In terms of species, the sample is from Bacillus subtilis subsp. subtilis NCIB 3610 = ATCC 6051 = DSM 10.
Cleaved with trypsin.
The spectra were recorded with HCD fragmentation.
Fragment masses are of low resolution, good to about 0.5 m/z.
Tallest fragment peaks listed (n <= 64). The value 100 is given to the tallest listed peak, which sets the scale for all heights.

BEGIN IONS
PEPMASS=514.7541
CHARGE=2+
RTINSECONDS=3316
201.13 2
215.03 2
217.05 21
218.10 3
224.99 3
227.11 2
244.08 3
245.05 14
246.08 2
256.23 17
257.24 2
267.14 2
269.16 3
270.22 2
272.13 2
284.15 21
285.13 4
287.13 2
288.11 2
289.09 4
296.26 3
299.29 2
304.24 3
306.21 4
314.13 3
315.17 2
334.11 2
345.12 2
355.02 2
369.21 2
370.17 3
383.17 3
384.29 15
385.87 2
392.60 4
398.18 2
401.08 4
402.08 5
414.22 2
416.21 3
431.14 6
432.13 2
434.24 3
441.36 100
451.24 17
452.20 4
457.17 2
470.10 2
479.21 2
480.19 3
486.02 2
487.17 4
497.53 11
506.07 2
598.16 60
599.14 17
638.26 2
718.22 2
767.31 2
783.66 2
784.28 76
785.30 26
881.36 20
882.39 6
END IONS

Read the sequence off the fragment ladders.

Given a precursor m/z of 514.7541 and a charge of 2+, the neutral mass equals 1027.494 Da.

In the y series, reading runs from the C-terminus and begins at water plus a proton (19.018):
y2 304.24: +285.22 = a gap that fits E + R, or V + W (order open)
y3 451.24: +147.00 = F
y4 598.16: +146.92 = F
y5 784.28: +186.12 = W
y6 881.36: +97.08 = P
End of the y ladder to MH+: 147.14 = F

With a proton (1.007) as the starting point, the b ladder from the N-terminus reads:
b2 245.05: +244.04 = a gap that fits D + E, or F + P, or L/I + M, or M(+15.99) + P (order open)
b3 431.14: +186.09 = W

So far the sequence reads FPWFF[285.22], with masses in place of the unread parts.

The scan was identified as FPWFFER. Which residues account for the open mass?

ER weighs 285.144, for the gap of 285.22.
Peptide mass: 1027.492 Da (calculated).

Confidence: firm
Peak assignments: a2 217.05, b2 245.05, y2-NH3 287.13, y2 304.24, y5 2+ 392.60, b3 431.14, b3 M+1 432.13, y3-NH3 434.24, y6 2+ 441.36, y3 451.24, y3 M+1 452.20, y4 598.16, y4 M+1 599.14, y5-NH3 767.31, y5 784.28, y5 M+1 785.30, y6 881.36, y6 M+1 882.39